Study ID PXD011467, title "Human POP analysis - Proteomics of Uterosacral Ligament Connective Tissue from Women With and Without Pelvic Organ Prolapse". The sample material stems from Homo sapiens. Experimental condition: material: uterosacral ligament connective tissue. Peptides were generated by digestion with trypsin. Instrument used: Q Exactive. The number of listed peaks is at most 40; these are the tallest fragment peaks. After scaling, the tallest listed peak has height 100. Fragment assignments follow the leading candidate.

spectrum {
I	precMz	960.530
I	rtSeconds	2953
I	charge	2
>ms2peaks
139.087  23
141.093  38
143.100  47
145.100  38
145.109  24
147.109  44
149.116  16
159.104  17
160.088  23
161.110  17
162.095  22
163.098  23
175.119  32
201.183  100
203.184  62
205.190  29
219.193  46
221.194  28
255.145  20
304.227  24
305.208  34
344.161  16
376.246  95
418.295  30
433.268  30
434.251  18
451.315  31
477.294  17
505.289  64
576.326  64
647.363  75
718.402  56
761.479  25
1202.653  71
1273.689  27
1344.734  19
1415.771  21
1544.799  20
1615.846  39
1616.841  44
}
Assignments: {"376.246": "b1", "647.363": "b4", "1202.653": "y11", "576.326": "b3", "505.289": "b2", "718.402": "b5", "175.119": "y1", "1273.689": "y12", "1415.771": "y14", "255.145": "y2-NH3", "1544.799": "y15", "1344.734": "y13", "477.294": "a2"}
Peptide: [iTRAQ8plex]-AEAAAPYTVLAQSAPR - 90%
Modified residues: an iTRAQ 8-plex tag on the N-terminus
Calculated mass: 1919.0419 Da
Share of listed intensity explained: 40%
Cleavages seen: 6 of 15
Protein: Latent-transforming growth factor beta-binding protein 4 (LTBP4, Q8N2S1)
Organism: Homo sapiens
Stretches of unproven order: P6-P15